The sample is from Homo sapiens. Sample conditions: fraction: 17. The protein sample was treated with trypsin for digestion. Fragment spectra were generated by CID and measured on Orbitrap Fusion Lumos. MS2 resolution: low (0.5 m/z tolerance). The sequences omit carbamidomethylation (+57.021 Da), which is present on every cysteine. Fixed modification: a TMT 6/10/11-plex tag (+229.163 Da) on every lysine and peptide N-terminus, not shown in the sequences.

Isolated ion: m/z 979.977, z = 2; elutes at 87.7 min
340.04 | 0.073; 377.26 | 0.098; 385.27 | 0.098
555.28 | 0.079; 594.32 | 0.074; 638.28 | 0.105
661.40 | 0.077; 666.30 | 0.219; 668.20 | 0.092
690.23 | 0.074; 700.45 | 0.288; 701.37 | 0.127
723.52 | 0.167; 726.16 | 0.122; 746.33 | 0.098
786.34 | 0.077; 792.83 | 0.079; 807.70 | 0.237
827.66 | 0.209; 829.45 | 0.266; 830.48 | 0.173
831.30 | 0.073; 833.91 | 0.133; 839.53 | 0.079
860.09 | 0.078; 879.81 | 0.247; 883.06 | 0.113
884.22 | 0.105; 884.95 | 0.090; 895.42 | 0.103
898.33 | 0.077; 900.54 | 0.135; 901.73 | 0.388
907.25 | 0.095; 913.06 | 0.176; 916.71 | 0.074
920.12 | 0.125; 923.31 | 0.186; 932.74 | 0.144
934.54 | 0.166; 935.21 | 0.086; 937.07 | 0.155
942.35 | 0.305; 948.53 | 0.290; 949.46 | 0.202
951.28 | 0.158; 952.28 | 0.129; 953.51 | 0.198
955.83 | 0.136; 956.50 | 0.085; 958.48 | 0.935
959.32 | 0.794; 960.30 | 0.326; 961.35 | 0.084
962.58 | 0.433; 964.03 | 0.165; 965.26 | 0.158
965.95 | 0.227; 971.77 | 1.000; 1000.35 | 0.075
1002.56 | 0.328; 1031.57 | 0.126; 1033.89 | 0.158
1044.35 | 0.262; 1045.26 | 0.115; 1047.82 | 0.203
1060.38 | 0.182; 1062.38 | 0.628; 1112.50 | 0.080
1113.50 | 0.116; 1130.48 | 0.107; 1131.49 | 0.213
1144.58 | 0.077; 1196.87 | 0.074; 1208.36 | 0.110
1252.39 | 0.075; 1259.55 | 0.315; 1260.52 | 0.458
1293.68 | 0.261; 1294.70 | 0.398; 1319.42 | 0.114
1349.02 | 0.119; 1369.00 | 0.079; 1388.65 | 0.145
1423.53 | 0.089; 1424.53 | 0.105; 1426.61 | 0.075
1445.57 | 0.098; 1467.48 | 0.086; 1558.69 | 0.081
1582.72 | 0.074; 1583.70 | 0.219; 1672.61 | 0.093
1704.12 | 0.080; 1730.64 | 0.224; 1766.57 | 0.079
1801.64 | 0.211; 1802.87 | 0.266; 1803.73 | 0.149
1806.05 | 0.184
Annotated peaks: 700.45 [y6], 900.54 [y8 +AE], 1293.68 [y11 +YET], 1582.72 [y13 +CE], 377.26 [b1 +F], 666.30 [b3 +CE], 958.48 [b5 +YE], 1259.55 [b8 +TAE], 385.27 [y3-NH3], 555.28 [y5-NH3], 1426.61 [b10-H2O], 638.28 [a3], 1031.57 [a6], 829.45 [b4 or y7], 1130.48 [b7 or y10], 701.37 [y6 iso1]
Call: FCEYETAEQGLLNR
Assignment confidence: near certain
Alternative assignments: none
Elemental formula: C82[13C]4H132N21[15N]O28S
Calculated mass: 1957.9407 Da
Matched intensity: 18%
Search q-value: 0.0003
Observed mass: 1957.939 Da
Residues whose order the peaks leave open: C2-E3, Y4-E5, A7-E8, Q9-R14